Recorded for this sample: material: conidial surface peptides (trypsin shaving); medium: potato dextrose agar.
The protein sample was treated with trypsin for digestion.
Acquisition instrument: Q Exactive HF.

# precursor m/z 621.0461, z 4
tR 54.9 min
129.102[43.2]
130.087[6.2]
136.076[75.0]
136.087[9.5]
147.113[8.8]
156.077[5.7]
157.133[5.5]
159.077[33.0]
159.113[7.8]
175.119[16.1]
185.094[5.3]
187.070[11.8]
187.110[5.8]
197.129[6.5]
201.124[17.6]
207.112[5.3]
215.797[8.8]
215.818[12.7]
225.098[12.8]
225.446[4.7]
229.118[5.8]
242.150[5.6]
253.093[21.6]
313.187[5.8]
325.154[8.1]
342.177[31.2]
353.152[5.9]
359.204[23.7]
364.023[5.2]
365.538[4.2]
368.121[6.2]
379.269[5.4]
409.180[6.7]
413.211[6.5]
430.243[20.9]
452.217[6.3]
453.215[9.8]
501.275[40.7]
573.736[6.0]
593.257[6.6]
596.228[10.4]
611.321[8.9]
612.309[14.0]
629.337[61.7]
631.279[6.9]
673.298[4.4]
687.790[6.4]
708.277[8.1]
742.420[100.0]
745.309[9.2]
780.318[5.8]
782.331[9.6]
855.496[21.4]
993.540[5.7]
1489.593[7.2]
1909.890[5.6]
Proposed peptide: DAYKDDHSVDIDDHILQAAPSR
Probability: 99%
Next best: n/a
Chemical formula: C105H161N31O39; Error: -0.6 ppm; Matched intensity: 72%; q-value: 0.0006; Precursor neutral mass: 2480.155 Da
Fragment ions:
175.119 y1
359.204 y3
430.243 y4
501.275 y5
629.337 y6
742.420 y7
855.496 y8
187.070 b2
593.257 b5
708.277 b6
573.736 b10++
687.790 b12++
1489.593 b13
745.309 b13++
342.177 y3-NH3
413.211 y4-NH3
207.112 y4-NH3++
611.321 y6-H2O
612.309 y6-NH3
159.077 a2
201.124 int(DI-CO)
225.098 int(HS)
229.118 int(DI)
242.150 int(LQ)
253.093 int(DH)
313.187 int(LQA)
368.121 int(DDH)
136.076 imm Y